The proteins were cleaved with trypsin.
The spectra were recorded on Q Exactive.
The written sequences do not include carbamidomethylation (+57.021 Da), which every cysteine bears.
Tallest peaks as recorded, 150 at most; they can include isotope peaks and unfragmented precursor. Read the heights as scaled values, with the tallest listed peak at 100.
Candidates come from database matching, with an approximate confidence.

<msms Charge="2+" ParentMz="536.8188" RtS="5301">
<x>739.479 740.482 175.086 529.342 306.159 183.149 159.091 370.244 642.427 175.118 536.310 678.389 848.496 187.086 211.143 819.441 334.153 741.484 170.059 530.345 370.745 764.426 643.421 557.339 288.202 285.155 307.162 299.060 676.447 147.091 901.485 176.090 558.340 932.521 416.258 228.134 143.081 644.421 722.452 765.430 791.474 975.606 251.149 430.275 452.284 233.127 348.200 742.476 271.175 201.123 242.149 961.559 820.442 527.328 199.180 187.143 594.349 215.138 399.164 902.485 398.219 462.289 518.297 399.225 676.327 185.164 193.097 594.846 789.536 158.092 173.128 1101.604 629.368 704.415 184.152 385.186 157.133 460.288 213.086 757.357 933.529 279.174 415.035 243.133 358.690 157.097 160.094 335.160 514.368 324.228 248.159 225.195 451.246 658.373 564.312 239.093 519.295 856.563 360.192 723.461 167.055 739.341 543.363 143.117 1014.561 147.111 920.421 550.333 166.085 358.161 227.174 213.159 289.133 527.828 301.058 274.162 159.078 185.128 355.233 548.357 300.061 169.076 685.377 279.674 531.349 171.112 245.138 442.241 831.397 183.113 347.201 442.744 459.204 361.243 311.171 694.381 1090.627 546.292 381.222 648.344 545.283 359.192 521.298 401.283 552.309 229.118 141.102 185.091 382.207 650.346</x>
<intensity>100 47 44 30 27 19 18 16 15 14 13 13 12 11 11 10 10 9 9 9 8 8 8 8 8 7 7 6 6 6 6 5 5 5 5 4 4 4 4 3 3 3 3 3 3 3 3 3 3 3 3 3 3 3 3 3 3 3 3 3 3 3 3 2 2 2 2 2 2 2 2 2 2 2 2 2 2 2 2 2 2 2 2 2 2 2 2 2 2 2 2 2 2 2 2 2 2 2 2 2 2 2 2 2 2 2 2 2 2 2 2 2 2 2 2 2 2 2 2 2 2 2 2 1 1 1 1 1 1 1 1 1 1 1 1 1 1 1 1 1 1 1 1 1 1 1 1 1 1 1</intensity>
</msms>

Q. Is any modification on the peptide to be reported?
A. Negative.

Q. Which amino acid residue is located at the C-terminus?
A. R, arginine.

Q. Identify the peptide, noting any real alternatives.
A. FWPIIQIR
How sure: very strong, 99%

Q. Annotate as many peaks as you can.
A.
175.118 y(1)
288.202 y(2)
416.258 y(3)
529.342 y(4)
642.427 y(5)
739.479 y(6)
370.244 y(6)²⁺
334.153 b(2)
158.092 y(1)-NH3
271.175 y(2)-NH3
722.452 y(6)-NH3
306.159 a(2)
183.149 int PI-CO
199.180 int II-CO
211.143 int PI
227.174 int II
242.149 int IQ
324.228 int PII
355.233 int IIQ
452.284 int PIIQ
159.091 immonium W
160.094 immonium W M+1
184.152 int PI-CO M+1
307.162 a(2) M+1
335.160 b(2) M+1
370.745 y(6)²⁺ M+1
530.345 y(4) M+1
531.349 y(4) M+2
723.461 y(6)-NH3 M+1
740.482 y(6) M+1
741.484 y(6) M+2
Further peaks fit a co-eluting peptide: LHFFMPGFAPLTAR/3 at m/z 535.62, with b(2) 251.149, y(3) 347.201, b(3) 398.219, y(4) 460.288, b(4) 545.283, y(5) 557.339, b(5) 676.327